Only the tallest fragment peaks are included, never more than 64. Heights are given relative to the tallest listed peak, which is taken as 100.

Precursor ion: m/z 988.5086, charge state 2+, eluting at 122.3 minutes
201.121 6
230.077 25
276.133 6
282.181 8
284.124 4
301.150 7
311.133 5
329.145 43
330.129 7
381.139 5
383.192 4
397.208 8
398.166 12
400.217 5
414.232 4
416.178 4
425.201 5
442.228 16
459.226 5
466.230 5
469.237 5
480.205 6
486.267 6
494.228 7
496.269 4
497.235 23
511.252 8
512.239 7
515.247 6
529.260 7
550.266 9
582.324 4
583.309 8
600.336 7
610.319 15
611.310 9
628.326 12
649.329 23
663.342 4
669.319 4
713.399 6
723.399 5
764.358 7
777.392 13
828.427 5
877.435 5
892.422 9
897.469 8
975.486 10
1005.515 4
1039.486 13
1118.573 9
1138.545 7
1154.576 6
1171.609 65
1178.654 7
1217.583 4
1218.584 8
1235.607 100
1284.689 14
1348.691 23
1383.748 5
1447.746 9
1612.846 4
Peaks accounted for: 550.266 y4, 663.342 y5, 777.392 y6, 892.422 y7, 1039.486 y8, 1138.545 y9, 1235.607 y10, 1348.691 y11, 1447.746 y12, 201.121 b2, 414.232 b4, 529.260 b5, 628.326 b6, 486.267 y4-CH4SO, 975.486 y8-CH4SO, 1171.609 y10-CH4SO, 1217.583 y10-H2O, 1218.584 y10-NH3, 1284.689 y11-CH4SO, 1383.748 y12-CH4SO, 282.181 b3-H2O, 397.208 b4-NH3, 511.252 b5-H2O, 512.239 b5-NH3, 610.319 b6-H2O, 611.310 b6-NH3, 723.399 b7-H2O, 600.336 a6, 230.077 int(NN[Deamidated]), 301.150 int(SVN), 329.145 int(VNN[Deamidated]), 416.178 int(SVNN[Deamidated]), 442.228 int(NN[Deamidated]VL)
Match: ISVNN[Deamidated]VLPVFDNLM[Oxidation]QQK
Confidence in the match: 0.90
Close rivals: ISVN[Deamidated]NVLPVFDNLM[Oxidation]QQK, probability 0.10
Positional isomers that this scan does not fully resolve.
Modified residues: deamidation on N5 and oxidation on M14
Precursor mass error: -2.9 ppm
Matched intensity: 69%
Bond coverage: 11 of 16
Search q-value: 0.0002
Protein's organism: Homo sapiens
Measured neutral mass: 1975.003 Da

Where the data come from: Material from Homo sapiens was analysed. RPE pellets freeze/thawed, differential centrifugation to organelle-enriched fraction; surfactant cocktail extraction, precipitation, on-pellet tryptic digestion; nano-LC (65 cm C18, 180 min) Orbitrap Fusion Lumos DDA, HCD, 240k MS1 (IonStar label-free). The digesting enzyme was trypsin. The spectra were recorded on Orbitrap Fusion Lumos.